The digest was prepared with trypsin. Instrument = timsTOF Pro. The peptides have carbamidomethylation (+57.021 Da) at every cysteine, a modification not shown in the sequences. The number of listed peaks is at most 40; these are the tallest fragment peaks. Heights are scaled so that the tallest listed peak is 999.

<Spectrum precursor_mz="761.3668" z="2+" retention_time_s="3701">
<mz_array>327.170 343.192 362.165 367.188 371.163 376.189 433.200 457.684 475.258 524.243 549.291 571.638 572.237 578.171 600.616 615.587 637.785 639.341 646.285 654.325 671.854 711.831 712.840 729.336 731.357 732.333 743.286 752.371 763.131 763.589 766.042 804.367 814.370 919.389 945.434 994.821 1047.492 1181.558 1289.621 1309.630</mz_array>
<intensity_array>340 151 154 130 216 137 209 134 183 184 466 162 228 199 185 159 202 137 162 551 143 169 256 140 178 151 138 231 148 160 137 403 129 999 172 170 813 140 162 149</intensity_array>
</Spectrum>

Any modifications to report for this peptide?
No reportable modification.

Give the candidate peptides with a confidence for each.
VDFLKDEIEEER 99%

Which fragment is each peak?
433.200 (y3 +EER) | 804.367 (y6 +EIE) | 919.389 (y7 +D) | 1047.492 (y8 +K) | 524.243 (y8^2+) | 654.325 (y10^2+ +FL) | 711.831 (y11^2+ +D) | 362.165 (b3 +VDF) | 475.258 (b4 +L) | 1289.621 (y10-H2O) | 752.371 (p-H2O^2+)

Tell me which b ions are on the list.
b3 and b4.

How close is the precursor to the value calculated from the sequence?
The calculated m/z comes out at 761.3752, for an error of -11.0 ppm.